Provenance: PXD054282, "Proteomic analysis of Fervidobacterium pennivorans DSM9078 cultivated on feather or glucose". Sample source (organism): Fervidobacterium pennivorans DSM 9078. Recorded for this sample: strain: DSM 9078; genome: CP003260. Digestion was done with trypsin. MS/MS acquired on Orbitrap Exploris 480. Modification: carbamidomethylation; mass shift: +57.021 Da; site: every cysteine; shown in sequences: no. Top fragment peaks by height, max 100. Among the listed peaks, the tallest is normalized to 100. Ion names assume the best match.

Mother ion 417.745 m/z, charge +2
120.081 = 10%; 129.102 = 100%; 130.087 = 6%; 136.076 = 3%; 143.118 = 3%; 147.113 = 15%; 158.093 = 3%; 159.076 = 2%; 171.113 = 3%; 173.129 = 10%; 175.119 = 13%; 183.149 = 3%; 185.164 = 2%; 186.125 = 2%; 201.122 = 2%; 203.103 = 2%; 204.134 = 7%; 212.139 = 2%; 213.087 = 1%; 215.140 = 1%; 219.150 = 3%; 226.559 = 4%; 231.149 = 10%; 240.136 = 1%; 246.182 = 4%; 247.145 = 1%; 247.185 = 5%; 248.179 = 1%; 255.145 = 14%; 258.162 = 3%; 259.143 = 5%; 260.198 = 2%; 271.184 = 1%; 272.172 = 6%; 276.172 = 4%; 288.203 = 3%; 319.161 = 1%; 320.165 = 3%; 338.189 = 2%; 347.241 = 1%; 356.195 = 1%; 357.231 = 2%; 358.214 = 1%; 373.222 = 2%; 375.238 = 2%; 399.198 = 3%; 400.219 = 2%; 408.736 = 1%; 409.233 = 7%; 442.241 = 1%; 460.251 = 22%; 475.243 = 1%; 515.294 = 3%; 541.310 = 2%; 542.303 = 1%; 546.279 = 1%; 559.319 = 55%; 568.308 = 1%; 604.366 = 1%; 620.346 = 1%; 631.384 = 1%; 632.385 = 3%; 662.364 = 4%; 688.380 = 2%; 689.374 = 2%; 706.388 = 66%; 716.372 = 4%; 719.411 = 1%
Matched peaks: 175.119 y1 +R; 272.172 y2 +P; 373.222 y3 +T; 460.251 y4 +S; 559.319 y5 +V; 706.388 y6 +F; 276.172 b2 +KF; 375.238 b3 +V; 158.093 y1-NH3; 255.145 y2-NH3; 356.195 y3-NH3; 442.241 y4-H2O; 541.310 y5-H2O; 688.380 y6-H2O; 258.162 b2-H2O; 259.143 b2-NH3; 357.231 b3-H2O; 358.214 b3-NH3; 248.179 a2; 347.241 a3; 408.736 precursor-H2O^2+; 409.233 precursor-NH3^2+; 219.150 internal-FV-CO; 247.145 internal-FV; 120.081 imm(F)
Likeliest peptide: KFVSTPR, near certain
PTMs: none; Formula: C38H63N11O10; Monoisotopic mass: 833.4759 Da; Cleavages seen: 6 of 6; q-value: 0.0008; Precursor neutral mass: 833.475 Da